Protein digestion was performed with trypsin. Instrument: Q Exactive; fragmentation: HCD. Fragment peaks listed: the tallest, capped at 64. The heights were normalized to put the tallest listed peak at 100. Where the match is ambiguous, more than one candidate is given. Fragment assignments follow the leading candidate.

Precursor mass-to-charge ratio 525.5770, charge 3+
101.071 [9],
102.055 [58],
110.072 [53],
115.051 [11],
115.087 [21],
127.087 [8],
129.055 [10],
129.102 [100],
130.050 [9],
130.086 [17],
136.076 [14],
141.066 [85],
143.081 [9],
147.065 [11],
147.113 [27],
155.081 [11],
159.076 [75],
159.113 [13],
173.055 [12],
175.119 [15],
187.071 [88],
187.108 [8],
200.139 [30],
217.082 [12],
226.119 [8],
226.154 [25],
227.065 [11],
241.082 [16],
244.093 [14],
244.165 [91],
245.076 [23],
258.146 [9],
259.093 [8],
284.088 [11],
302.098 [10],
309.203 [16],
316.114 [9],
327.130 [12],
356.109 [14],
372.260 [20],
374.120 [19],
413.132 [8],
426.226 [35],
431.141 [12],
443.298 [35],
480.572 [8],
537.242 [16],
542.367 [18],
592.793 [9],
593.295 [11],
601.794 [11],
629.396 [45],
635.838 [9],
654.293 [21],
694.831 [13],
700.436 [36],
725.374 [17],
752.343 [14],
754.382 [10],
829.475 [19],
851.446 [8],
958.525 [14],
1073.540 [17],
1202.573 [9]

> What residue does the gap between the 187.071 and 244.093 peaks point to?
The peaks are 57.022 apart, matching glycine (G) with residue mass 57.021.

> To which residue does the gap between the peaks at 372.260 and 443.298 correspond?
For a gap of 71.038, the match is alanine (A), with residue mass 71.037.

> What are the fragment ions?
102.055 [immonium E] | 129.102 [y1-H2O] | 130.086 [y1-NH3] | 147.113 [y1] | 159.076 [a2] | 159.113 [int SV-CO] | 173.055 [int DG] | 187.071 [b2] | 187.108 [int SV] | 200.139 [int AK] | 217.082 [int ED-CO] | 226.154 [y2-H2O] | 227.065 [int ED-H2O] | 241.082 [int EE-H2O] | 244.093 [b3] | 244.165 [y2] | 245.076 [int ED] | 258.146 [int ASV] | 259.093 [int EE] | 284.088 [int DGE-H2O] | 302.098 [int DGE] | 316.114 [int GEE] | 356.109 [int EED-H2O] | 372.260 [y3] | 374.120 [int EED] | 431.141 [int DGEE] | 443.298 [y4] | 542.367 [y5] | 592.793 [y11-H2O++] | 593.295 [y11-H2O++ isotope] | 601.794 [y11++] | 629.396 [y6] | 694.831 [y13++] | 700.436 [y7] | 752.343 [y14++] | 829.475 [y8] | 958.525 [y9] | 1073.540 [y10]

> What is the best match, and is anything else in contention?
1. ADGEEDEEASVAKPK (very high)

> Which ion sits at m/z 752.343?
m/z: 752.343 | Ion: y14++ | Description: the last 14 residues (DGEEDEEASVAKPK), charge 2+

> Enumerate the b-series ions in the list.
b2 and b3.

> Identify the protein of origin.
Nucleolar protein 14 homolog (l(3)07882, Q9VEJ2), residues 292 to 306.